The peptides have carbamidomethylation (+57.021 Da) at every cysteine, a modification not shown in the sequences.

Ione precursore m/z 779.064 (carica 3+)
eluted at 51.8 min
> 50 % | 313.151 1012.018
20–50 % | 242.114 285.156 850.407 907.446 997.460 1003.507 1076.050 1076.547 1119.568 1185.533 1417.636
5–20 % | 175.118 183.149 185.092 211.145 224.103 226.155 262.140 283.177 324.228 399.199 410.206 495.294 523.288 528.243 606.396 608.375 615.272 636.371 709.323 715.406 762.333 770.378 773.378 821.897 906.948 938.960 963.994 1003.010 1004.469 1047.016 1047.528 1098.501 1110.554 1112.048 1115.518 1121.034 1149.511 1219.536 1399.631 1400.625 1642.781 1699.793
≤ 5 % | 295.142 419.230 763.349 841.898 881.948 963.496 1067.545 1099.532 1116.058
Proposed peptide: PSGAPIIGPKPTSQNQFSEHDK
Chance of being right: 99%
PTMs: none
Molecular formula: C102H159N29O34
Calculated monoisotopic mass: 2334.1604 Da
Backbone bonds with an ion: 16 of 21
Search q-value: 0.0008
Organism: Homo sapiens
Order not fixed by the main ion series: P11-T12, S13-Q16, D21-K22
Fragment assignments: 183.149: int PI-CO, 185.092: b2, 211.145: int PI, 224.103: b3-H2O, 226.155: int PK, 242.114: b3, 262.140: y2, 283.177: int GPK, 285.156: a4, 295.142: b4-H2O, 313.151: b4, 324.228: int PII, 399.199: y3, 410.206: b5, 495.294: a6, 523.288: b6, 528.243: y4, 606.396: int PIIGPK, 608.375: a7, 615.272: y5, 636.371: b7, 709.323: y12++, 762.333: y6, 773.378: y13++, 821.897: y14++, 841.898: y15-NH3++, 850.407: y15++, 906.948: y16++, 907.446: y16++ iso1, 963.496: y17++, 963.994: y17++ iso1, 1003.010: y18-H2O++, 1003.507: y18-NH3++, 1012.018: y18++, 1047.528: y19++, 1067.545: y20-NH3++, 1076.050: y20++, 1076.547: y20++ iso1, 1110.554: y21-H2O++, 1119.568: y21++, 1219.536: y10, 1399.631: y12-H2O, 1400.625: y12-NH3, 1417.636: y12, 1642.781: y14, 1699.793: y15

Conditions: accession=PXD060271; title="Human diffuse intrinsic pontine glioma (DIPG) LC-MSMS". Biological source: Homo sapiens. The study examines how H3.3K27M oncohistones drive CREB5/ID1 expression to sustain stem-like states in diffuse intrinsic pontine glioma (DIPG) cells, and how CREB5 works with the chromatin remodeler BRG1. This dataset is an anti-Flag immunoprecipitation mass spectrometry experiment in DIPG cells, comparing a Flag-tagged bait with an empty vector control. Experimental condition: material: cells; extract: anti-Flag immunoprecipitation. The peptides come from proteins digested with trypsin. Acquired on Q Exactive HF with HCD.